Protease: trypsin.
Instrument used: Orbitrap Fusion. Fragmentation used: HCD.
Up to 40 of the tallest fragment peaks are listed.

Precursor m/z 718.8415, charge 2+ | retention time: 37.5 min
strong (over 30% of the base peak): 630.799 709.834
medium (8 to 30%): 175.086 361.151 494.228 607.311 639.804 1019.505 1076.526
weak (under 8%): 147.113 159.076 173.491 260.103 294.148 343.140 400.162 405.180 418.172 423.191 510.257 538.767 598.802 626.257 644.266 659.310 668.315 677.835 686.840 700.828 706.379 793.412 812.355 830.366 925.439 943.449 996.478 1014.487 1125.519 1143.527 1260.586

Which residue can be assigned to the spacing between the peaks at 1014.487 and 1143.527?
With a residue mass of 129.043, glutamate (E) matches the gap of 129.040.

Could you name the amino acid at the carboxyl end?
Lysine, K.

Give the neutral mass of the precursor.
In daltons, 1435.668, from (m/z − 1.00728) × 2.

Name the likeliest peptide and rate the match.
  TGW(+15.99)GPESVIAEM(+15.99)K, 0.90

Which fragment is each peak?
147.113 [y1] | 159.076 [b2] | 260.103 [internal GW(+15.99)] | 294.148 [y2] | 343.140 [b3-H2O] | 361.151 [b3] | 400.162 [b4-H2O] | 405.180 [y3-H2O] | 418.172 [b4] | 423.191 [y3] | 494.228 [y4] | 510.257 [y9 2+] | 538.767 [y10 2+] | 607.311 [y5] | 626.257 [b6-H2O] | 630.799 [y11-H2O 2+] | 639.804 [y11 2+] | 644.266 [b6] | 659.310 [y12-H2O 2+] | 668.315 [y12 2+] | 686.840 [prec-CH4SO 2+] | 706.379 [y6] | 709.834 [prec-H2O 2+] | 793.412 [y7] | 812.355 [b8-H2O] | 830.366 [b8] | 925.439 [b9-H2O] | 943.449 [b9] | 996.478 [b10-H2O] | 1014.487 [b10] | 1019.505 [y9] | 1076.526 [y10] | 1125.519 [b11-H2O] | 1143.527 [b11] | 1260.586 [y11-H2O]